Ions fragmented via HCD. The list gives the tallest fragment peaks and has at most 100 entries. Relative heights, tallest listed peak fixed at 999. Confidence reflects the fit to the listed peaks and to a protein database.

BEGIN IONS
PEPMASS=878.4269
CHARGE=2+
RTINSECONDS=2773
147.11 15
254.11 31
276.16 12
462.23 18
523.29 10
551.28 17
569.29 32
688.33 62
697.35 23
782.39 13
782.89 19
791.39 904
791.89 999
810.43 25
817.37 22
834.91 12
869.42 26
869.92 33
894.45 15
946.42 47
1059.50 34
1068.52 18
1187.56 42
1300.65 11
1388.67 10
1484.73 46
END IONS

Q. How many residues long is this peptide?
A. 15 residues in total.

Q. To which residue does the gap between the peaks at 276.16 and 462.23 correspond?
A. The spacing comes out at 186.07. That corresponds to tryptophan (W), residue mass 186.08.

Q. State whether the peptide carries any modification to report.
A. No, nothing to report.

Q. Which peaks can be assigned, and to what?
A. 147.11: y_1, 276.16: y_2, 462.23: y_3, 688.33: y_5, 817.37: y_6, 946.42: y_7, 1059.50: y_8, 1187.56: y_9, 1300.65: y_10, 1484.73: y_12, 791.39: y_13^2+, 834.91: y_14^2+, 569.29: b_6, 697.35: b_7, 810.43: b_8, 1068.52: b_10, 782.39: y_13-H2O^2+, 782.89: y_13-NH3^2+, 254.11: b_3-H2O, 551.28: b_6-H2O, 869.42: p-H2O^2+, 869.92: p-NH3^2+, 523.29: PPSLQ internal, 791.89: y_13^2+ isotope

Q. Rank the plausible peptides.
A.
  SSPPSLQIEEPEWEK, 0.99

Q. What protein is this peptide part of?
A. Protein FAM234B (FAM234B, A2RU67), residues 353 to 367.

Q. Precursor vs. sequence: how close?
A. Expected m/z 878.4254; deviation +1.7 ppm.